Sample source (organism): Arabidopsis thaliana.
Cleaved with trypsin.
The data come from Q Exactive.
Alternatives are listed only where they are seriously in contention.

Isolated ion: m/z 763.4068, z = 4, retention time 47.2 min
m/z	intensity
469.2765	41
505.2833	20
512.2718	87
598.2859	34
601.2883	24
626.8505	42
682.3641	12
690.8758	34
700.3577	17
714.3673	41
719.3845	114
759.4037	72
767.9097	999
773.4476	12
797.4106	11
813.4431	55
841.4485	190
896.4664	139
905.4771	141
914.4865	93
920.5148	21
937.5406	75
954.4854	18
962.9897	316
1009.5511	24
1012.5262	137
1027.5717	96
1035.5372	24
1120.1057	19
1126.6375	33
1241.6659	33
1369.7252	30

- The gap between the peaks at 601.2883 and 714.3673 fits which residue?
  The peaks are 113.0790 apart, matching leucine or isoleucine (L/I) with residue mass 113.0841.

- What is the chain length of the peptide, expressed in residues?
  It has 27 residues.

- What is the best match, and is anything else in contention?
  1. IKDEDIVTLVDQFPGQSIDFFGALRAR: 99%

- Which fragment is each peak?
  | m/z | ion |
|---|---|
| 937.54 | y8 |
| 469.28 | y8(2+) |
| 626.85 | y11(2+) |
| 690.88 | y12(2+) |
| 719.38 | y13(2+) |
| 767.91 | y14(2+) |
| 841.45 | y15(2+) |
| 905.48 | y16(2+) |
| 962.99 | y17(2+) |
| 1012.53 | y18(2+) |
| 601.29 | b5 |
| 714.37 | b6 |
| 813.44 | b7 |
| 914.49 | b8 |
| 1027.57 | b9 |
| 1126.64 | b10 |
| 1241.67 | b11 |
| 1369.73 | b12 |
| 773.45 | y7-NH3 |
| 920.51 | y8-NH3 |
| 1035.54 | y9-NH3 |
| 682.36 | y12-NH3(2+) |
| 759.40 | y14-NH3(2+) |
| 954.49 | y17-NH3(2+) |
| 1009.55 | b9-H2O |
| 505.28 | b9-H2O(2+) |
| 598.29 | internal PGQSID |

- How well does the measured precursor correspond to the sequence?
  The theoretical m/z is 763.4041, which gives an error of +3.5 ppm.

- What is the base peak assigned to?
  The ion at m/z 767.9097 is y14(2+), corresponding to the last 14 residues (PGQSIDFFGALRAR), charge 2+.

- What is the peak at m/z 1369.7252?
  For m/z 1369.7252, the assignment is b12: the first 12 residues (IKDEDIVTLVDQ), charge 1+.